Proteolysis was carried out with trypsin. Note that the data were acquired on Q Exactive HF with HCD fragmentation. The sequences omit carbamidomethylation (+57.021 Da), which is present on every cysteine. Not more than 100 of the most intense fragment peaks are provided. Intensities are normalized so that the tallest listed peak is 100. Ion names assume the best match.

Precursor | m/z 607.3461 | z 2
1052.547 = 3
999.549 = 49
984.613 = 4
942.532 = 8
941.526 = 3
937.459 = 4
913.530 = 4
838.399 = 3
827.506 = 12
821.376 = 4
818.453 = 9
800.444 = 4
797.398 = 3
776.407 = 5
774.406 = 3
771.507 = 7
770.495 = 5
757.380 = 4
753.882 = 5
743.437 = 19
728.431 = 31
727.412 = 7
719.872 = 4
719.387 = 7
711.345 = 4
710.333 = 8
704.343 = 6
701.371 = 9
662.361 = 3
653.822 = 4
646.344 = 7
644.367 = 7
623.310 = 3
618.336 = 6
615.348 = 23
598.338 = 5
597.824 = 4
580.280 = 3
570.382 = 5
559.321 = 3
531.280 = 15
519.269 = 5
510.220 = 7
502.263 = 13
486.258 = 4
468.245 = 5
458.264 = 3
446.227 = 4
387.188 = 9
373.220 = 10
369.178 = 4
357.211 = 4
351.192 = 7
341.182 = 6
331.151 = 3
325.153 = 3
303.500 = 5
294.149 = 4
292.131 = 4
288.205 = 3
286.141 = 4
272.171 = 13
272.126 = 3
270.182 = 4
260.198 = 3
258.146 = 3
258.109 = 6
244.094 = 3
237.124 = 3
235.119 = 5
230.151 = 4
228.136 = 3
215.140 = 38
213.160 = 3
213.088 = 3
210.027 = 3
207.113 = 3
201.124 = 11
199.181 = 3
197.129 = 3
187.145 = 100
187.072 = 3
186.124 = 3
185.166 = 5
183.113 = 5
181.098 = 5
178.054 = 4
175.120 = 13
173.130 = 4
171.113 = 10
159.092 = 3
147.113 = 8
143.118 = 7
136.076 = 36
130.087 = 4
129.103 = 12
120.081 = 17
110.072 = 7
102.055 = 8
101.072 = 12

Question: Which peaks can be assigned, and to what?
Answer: {"y1 +R": 175.120, "y3 +PT": 373.220, "y4 +E": 502.263, "y5 +I": 615.348, "y6 +L": 728.431, "y7 +V": 827.506, "y8 +D": 942.532, "y9 +G": 999.549, "b2 +TL": 215.140, "b4 +GD": 387.188, "b5 +V": 486.258, "b2-18": 197.129, "b4-18": 369.178, "b5-18": 468.245, "a2": 187.145, "a5": 458.264, "prec-18^2": 598.338, "internal-LG-28": 143.118, "internal-LG": 171.113, "internal-VL-28": 185.166, "internal-VL": 213.160, "internal-GDV": 272.126, "internal-LGD": 286.141, "Imm-E": 102.055}

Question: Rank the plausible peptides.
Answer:
  TLGDVLIEPTR: 98%

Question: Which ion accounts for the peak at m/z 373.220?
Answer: At m/z 373.220 the ion is y3, which denotes the last 3 residues (PTR), charge 1+.

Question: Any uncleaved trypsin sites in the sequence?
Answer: Missed cleavages: none.

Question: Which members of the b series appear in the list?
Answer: b2, b4 and b5.